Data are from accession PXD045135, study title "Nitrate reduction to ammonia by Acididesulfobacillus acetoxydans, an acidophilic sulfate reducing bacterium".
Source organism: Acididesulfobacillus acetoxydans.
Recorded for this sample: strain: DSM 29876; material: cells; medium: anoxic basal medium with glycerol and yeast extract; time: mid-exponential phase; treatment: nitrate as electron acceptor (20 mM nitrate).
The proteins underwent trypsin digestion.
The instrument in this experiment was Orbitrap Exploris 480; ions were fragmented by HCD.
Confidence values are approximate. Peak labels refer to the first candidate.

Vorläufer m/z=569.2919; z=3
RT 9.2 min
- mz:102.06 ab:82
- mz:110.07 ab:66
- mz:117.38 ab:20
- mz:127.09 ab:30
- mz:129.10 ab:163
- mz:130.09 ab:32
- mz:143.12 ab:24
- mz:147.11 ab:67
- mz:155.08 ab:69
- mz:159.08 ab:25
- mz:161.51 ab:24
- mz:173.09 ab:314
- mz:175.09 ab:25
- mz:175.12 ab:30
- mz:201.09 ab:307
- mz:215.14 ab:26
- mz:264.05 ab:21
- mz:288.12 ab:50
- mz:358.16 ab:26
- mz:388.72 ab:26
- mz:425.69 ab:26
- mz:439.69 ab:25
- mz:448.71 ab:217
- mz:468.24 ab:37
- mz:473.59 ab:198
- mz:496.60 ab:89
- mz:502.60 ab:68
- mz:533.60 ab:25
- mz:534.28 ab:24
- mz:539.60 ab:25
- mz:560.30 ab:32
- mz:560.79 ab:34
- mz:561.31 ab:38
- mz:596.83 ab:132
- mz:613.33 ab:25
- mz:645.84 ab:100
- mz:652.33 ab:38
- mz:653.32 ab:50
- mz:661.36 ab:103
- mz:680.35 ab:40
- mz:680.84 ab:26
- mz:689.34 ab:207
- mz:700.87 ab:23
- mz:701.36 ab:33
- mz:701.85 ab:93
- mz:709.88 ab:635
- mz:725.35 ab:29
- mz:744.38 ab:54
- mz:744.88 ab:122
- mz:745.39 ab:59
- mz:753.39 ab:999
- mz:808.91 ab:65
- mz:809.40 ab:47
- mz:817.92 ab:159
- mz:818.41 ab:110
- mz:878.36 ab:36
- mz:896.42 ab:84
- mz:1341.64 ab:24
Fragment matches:
102.06 → immonium E
129.10 → y1-H2O
130.09 → y1-NH3
147.11 → y1
173.09 → a2
201.09 → b2
288.12 → b3
473.59 → y11³⁺
502.60 → y12³⁺
561.31 → y8²⁺
596.83 → y9²⁺
661.36 → y10²⁺
700.87 → y11-H2O²⁺
701.36 → y11-NH3²⁺
709.88 → y11²⁺
744.38 → y12-H2O²⁺
744.88 → y12-NH3²⁺
753.39 → y12²⁺
808.91 → y13-H2O²⁺
809.40 → y13-NH3²⁺
817.92 → y13²⁺
Top candidate: AESPEALRQERYEK
Reliability: 99%
Mods: none
Precursor mass error: +6.3 ppm
Measured neutral mass: 1704.854 Da
Order not shown by the fragments: L7-E13